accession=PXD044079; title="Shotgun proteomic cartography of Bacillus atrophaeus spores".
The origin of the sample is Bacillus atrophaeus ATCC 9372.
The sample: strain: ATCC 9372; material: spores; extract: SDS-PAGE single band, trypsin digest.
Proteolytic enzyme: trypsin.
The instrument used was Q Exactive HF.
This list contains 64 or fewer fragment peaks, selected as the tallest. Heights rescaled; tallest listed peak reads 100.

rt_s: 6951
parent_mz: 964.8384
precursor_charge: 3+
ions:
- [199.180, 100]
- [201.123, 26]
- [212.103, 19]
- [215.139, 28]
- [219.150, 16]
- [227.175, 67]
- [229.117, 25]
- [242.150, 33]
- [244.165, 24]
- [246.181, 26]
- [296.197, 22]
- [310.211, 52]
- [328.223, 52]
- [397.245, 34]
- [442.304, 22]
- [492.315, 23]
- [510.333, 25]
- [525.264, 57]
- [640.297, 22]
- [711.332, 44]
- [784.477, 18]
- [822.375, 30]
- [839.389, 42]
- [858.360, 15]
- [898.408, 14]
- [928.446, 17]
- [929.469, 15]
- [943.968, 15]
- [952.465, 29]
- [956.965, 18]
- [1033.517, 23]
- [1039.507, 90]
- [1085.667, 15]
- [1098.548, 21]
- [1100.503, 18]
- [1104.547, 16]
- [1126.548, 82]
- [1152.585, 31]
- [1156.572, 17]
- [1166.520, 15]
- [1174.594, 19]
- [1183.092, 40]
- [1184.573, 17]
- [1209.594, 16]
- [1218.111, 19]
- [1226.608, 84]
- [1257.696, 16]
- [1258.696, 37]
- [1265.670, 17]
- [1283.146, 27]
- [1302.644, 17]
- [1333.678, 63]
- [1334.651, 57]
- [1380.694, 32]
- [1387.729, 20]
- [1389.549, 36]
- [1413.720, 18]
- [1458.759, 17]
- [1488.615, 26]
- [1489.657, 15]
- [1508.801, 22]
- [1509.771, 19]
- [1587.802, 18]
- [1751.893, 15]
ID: LITLSIGENEAGWKDLLSIQADGSSFK, almost certain, 99%
Molecular formula: C129H206N32O43
Calculated monoisotopic mass: 2891.4917 Da
Bonds covered: 17 of 26
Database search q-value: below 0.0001
Organism: Bacillus atrophaeus
Order taken from the database: G7-E8, N9-A11, G12-W13, G23-K27
Peaks accounted for: {"a2": 199.18, "internal LS": 201.12, "internal IT": 215.14, "b2": 227.18, "internal DL": 229.12, "internal IQ": 242.15, "b3-H2O": 310.21, "b3": 328.22, "b5-H2O": 510.33, "y5": 525.26, "y6": 640.30, "y7": 711.33, "y8-NH3": 822.38, "y8": 839.39, "y9": 952.47, "y19++": 1033.52, "y10": 1039.51, "y21++": 1126.55, "y11": 1152.59, "y22-NH3++": 1174.59, "y22++": 1183.09, "y23-NH3++": 1218.11, "y23++": 1226.61, "y12": 1265.67, "y24++": 1283.15, "y25++": 1333.68, "y13": 1380.69, "y14": 1508.80, "y16": 1751.89}